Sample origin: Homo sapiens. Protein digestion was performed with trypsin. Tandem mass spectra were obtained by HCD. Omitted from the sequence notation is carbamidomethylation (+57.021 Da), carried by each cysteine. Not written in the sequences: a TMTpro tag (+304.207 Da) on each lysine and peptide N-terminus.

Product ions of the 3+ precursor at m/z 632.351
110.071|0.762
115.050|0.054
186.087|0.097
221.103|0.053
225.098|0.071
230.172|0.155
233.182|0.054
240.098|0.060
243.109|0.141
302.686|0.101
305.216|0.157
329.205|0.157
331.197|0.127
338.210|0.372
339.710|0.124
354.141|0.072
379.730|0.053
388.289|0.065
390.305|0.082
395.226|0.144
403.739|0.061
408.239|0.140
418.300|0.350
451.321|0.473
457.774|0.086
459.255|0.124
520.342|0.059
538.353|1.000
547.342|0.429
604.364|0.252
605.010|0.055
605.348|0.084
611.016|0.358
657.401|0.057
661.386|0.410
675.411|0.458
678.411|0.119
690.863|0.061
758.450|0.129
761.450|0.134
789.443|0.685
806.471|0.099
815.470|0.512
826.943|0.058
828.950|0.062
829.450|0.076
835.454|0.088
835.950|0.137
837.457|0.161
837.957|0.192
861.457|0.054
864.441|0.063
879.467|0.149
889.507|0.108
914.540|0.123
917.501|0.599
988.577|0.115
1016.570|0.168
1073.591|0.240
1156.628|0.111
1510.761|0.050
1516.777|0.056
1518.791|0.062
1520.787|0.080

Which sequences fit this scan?
* LEGGQQVGM[+15.9949]HSK, near certain

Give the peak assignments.
imm. H at 110.071, int(GG) at 115.050, int(GQ) at 186.087, int(HS) at 225.098, int(GGQ) at 243.109, intact tag at 305.216, y3-H2O^2 at 329.205, y3^2 at 338.210, a1 at 390.305, b1 at 418.300, y1 at 451.321, y2-H2O at 520.342, y2 at 538.353, b2 at 547.342, b3 at 604.364, p-CH4SO^3 at 611.016, y3-H2O at 657.401, b4 at 661.386, y3 at 675.411, y4-CH4SO at 758.450, a5 at 761.450, b5 at 789.443, y5-CH4SO at 815.470, y5-H2O at 861.457, y5 at 879.467, a6 at 889.507, y6-CH4SO at 914.540, b6 at 917.501, a7 at 988.577, b7 at 1016.570, b8 at 1073.591, b9-CH4SO at 1156.628

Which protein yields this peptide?
Serine/threonine-protein kinase Nek9 (NEK9, Q8TD19), residues 934 to 945.

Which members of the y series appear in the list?
y1, y2, y3 and y5.

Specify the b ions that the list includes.
b1, b2, b3, b4, b5, b6, b7 and b8.